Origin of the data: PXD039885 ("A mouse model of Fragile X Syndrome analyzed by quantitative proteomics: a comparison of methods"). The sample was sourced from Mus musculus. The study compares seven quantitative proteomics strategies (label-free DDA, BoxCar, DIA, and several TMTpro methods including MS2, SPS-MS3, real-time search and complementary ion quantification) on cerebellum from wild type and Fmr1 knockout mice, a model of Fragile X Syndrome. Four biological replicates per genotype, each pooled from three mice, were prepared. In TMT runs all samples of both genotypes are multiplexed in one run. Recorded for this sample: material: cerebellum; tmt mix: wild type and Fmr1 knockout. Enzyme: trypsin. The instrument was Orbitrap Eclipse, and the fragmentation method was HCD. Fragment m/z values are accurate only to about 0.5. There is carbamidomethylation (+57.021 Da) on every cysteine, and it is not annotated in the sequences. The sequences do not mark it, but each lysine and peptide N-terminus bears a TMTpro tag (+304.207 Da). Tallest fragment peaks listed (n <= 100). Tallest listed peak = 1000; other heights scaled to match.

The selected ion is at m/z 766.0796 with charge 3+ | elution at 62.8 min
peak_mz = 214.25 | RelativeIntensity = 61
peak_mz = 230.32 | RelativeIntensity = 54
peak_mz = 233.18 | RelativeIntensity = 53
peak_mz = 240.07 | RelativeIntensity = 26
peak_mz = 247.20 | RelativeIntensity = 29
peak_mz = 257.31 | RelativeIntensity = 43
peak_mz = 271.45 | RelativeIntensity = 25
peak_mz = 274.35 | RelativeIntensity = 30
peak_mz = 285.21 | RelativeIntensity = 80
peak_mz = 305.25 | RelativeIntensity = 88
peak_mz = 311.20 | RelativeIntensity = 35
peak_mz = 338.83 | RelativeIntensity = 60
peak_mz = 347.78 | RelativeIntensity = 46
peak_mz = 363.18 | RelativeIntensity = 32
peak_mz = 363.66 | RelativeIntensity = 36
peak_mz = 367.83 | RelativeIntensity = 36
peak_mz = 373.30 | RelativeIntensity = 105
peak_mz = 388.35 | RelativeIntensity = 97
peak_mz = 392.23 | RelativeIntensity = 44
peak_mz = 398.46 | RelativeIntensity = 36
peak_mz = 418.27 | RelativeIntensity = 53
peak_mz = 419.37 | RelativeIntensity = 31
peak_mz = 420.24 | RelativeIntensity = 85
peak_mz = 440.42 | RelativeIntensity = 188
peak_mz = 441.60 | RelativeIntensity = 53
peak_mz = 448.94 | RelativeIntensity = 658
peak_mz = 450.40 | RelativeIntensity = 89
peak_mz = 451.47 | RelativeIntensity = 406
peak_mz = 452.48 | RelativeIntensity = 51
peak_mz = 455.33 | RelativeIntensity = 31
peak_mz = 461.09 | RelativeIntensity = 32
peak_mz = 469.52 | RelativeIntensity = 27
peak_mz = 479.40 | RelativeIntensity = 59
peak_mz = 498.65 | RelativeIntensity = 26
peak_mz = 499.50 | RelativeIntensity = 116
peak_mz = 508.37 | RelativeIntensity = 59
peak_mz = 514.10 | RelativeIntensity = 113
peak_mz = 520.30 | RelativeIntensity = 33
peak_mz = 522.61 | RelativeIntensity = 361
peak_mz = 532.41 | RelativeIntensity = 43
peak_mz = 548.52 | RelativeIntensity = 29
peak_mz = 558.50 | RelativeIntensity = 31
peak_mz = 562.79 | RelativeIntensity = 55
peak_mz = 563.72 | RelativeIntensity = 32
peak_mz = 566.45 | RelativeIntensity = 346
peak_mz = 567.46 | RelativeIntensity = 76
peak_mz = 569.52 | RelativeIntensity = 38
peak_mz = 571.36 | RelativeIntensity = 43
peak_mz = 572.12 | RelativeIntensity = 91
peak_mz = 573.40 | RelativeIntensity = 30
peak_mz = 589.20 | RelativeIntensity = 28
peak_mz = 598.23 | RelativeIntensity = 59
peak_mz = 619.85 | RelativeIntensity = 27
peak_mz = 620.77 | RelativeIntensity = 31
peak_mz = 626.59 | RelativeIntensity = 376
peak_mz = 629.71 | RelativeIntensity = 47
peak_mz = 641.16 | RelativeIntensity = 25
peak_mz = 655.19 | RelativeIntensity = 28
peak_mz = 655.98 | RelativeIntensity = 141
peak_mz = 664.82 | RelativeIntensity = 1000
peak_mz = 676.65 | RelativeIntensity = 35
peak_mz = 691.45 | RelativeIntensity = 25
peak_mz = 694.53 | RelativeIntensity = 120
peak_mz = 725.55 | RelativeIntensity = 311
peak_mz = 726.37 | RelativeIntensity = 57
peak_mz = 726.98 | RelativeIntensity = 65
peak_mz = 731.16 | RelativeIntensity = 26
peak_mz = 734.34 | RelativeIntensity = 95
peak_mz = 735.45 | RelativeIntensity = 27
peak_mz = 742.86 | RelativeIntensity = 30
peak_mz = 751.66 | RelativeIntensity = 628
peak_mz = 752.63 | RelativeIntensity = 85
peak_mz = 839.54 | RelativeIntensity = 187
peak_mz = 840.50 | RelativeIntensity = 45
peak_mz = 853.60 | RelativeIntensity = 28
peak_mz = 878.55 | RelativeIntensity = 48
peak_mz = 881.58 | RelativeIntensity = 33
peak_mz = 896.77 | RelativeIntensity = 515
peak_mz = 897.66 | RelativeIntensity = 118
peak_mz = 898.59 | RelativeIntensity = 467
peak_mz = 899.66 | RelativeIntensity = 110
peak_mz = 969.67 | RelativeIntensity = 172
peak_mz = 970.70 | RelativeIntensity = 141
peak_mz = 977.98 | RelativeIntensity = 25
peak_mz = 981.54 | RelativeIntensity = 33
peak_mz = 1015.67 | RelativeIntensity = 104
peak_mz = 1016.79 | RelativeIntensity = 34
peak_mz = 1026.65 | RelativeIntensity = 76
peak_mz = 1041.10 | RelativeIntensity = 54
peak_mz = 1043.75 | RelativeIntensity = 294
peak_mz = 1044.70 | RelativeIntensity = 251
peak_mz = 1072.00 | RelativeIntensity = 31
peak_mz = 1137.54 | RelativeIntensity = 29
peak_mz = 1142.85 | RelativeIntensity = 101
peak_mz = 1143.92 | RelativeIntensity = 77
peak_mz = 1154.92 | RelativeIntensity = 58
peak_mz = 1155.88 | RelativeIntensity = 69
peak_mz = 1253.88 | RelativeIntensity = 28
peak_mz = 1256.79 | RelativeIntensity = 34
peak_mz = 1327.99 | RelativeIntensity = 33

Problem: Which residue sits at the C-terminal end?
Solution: That is lysine (K).

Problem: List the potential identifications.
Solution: {"SSFVNGFVNAAFGQDK": "99%"}

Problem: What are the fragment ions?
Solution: b6++ 448.94; y1+ 451.47; y1+ isotope 452.48; b2+ 479.40; b7++ 522.61; y2+ 566.45; y2+ isotope 567.46; b8++ 572.12; b3+ 626.59; b10++ 664.82; y3+ 694.53; b4+ 725.55; b4+ isotope 726.37; y4+ 751.66; y4+ isotope 752.63; b5+ 839.54; b5+ isotope 840.50; b6-H2O+ 878.55; y5-NH3+ 881.58; b6+ 896.77; b6+ isotope 897.66; y5+ 898.59; y5+ isotope 899.66; y6+ 969.67; a7+ 1015.67; b7-NH3+ 1026.65; b7+ 1043.75; b8+ 1142.85; b8+ isotope 1143.92; y9+ 1253.88; b9+ 1256.79

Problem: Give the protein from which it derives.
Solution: 26S proteasome non-ATPase regulatory subunit 2 (Psmd2, Q8VDM4), residues 374 to 389.

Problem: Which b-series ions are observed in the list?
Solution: b2, b3, b4, b5, b6, b7, b8, b9 and b10.

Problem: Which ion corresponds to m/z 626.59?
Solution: The peak at m/z 626.59 is assigned to b3+, which represents the first 3 residues (SSF), charge 1+.

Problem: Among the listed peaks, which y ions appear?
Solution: y1, y2, y3, y4, y5, y6 and y9.